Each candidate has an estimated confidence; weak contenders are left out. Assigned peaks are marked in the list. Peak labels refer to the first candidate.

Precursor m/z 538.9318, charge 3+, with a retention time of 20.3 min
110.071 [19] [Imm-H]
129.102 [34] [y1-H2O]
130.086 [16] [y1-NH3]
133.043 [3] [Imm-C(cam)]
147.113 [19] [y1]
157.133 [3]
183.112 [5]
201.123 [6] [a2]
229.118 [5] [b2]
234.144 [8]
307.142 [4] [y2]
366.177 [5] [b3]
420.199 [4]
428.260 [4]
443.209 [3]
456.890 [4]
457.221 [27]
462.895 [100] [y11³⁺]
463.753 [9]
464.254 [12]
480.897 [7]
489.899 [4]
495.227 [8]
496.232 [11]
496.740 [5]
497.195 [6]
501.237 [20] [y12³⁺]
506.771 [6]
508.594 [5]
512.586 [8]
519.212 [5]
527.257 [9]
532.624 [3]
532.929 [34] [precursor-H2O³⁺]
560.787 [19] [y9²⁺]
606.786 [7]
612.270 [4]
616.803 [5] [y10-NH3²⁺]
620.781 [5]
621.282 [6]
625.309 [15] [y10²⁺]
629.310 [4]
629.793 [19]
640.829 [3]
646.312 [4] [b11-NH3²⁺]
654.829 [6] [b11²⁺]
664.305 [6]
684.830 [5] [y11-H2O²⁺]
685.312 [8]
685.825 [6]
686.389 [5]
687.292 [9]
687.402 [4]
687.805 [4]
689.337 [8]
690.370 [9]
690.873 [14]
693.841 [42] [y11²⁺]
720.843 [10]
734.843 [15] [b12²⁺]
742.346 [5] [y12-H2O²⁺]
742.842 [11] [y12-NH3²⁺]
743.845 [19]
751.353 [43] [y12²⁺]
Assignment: LDHEIRMREGAC[Carbamidomethyl]K (confidence 99%)
Modified residues: carbamidomethylation on C12 | Theoretical neutral mass: 1613.7766 Da | Precursor mass error: -1.9 ppm | Share of listed intensity explained: 58% | Bonds covered: 6 of 12 | Protein match: Rhotekin (RTKN, Q9BST9) | Precursor neutral mass: 1613.774 Da

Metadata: Organism(s): Homo sapiens. Conditions of this sample: material: brain; extract: sarkosyl-insoluble fraction; clinical group: Parkinson's disease; method: label-free LC-MS/MS, Q Exactive Plus. Peptides were produced with trypsin as the protease. These are HCD spectra.